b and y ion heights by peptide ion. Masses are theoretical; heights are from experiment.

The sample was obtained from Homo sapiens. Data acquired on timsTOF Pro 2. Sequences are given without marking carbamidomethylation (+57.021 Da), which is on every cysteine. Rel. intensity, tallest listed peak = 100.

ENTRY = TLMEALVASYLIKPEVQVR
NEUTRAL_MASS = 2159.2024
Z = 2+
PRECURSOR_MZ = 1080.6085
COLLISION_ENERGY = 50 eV
mass/charge | Height | ion
:-: | :-: | :-:
546.259 | 100 | b5
659.343 | 60 | b6
727.410 | 83 | y6
758.412 | 21 | b7
829.449 | 53 | b8
855.505 | 36 | y7
968.589 | 23 | y8
1081.673 | 53 | y9
1192.628 | 83 | b11
1331.768 | 23 | y11
1402.805 | 21 | y12
1501.874 | 23 | y13

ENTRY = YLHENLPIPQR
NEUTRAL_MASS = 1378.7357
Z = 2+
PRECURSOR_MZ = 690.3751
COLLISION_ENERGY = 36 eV
mass/charge | Height | ion
:-: | :-: | :-:
303.178 | 25 | y2
400.230 | 72 | y3
414.214 | 54 | b3
543.256 | 43 | b4
610.367 | 100 | y5
657.299 | 66 | b5
723.451 | 23 | y6
770.383 | 46 | b6
837.494 | 24 | y7
867.436 | 13 | b7
966.537 | 61 | y8
980.520 | 61 | b8
1103.596 | 86 | y9

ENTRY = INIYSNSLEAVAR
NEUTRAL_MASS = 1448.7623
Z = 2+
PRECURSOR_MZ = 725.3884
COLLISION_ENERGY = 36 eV
mass/charge | Height | ion
:-: | :-: | :-:
228.134 | 79 | b2
246.156 | 13 | y2
341.218 | 100 | b3
545.304 | 47 | y5
591.314 | 28 | b5
658.388 | 71 | y6
745.420 | 30 | y7
792.389 | 30 | b7
859.463 | 34 | y8
946.495 | 28 | y9
1109.559 | 51 | y10
1222.643 | 95 | y11
1336.686 | 17 | y12

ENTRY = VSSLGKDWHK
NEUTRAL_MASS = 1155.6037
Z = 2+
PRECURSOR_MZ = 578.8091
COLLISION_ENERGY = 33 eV
mass/charge | Height | ion
:-: | :-: | :-:
274.140 | 45 | b3
284.172 | 45 | y2
444.245 | 67 | b5
470.251 | 19 | y3
572.340 | 98 | b6
585.278 | 52 | y4
687.367 | 50 | b7
713.373 | 88 | y5
770.394 | 100 | y6
883.478 | 52 | y7
1057.542 | 48 | y9

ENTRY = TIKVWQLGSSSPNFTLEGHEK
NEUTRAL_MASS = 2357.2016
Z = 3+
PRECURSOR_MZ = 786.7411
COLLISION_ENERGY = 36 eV
mass/charge | Height | ion
:-: | :-: | :-:
343.234 | 8 | b3
378.724 | 20 | b6(2+)
407.209 | 16 | y7(2+)
413.214 | 20 | y3
442.302 | 34 | b4
463.777 | 10 | b8(2+)
470.236 | 19 | y4
507.293 | 16 | b9(2+)
537.764 | 45 | y9(2+)
586.291 | 100 | y10(2+)
594.325 | 9 | b11(2+)
599.278 | 52 | y5
628.382 | 46 | b5
629.807 | 28 | y11(2+)
673.323 | 45 | y12(2+)
712.362 | 72 | y6
745.350 | 20 | y14(2+)
756.440 | 70 | b6
773.407 | 8 | b14(2+)
801.892 | 19 | y15(2+)
813.410 | 8 | y7
823.930 | 20 | b15(2+)
869.524 | 24 | b7
926.546 | 22 | b8
958.961 | 16 | y17(2+)
960.479 | 31 | y8
1013.578 | 16 | b9
1072.542 | 55 | y19(2+)
1074.521 | 52 | y9
1100.610 | 37 | b10
1171.574 | 27 | y10
1187.642 | 19 | b11
1258.606 | 9 | y11
1398.738 | 23 | b13
1432.670 | 29 | y13
1489.692 | 9 | y14

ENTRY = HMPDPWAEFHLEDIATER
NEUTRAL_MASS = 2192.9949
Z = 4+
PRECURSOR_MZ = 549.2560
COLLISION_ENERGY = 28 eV
mass/charge | Height | ion
:-: | :-: | :-:
269.107 | 62 | b2
304.162 | 38 | y2
405.209 | 63 | y3
476.246 | 100 | y4
481.186 | 38 | b4
542.275 | 40 | y9(2+)
578.239 | 92 | b5
589.330 | 40 | y5
615.809 | 17 | y10(2+)
680.331 | 46 | y11(2+)
704.357 | 79 | y6
715.849 | 38 | y12(2+)
764.318 | 59 | b6
833.400 | 38 | y7
946.484 | 75 | y8
1083.543 | 41 | y9

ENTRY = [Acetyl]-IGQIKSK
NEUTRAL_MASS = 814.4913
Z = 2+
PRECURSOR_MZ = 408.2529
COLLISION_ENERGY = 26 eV
mass/charge | Height | ion
:-: | :-: | :-:
234.145 | 90 | y2
341.182 | 21 | b3
362.240 | 63 | y3
454.266 | 68 | b4
475.324 | 79 | y4
603.382 | 100 | y5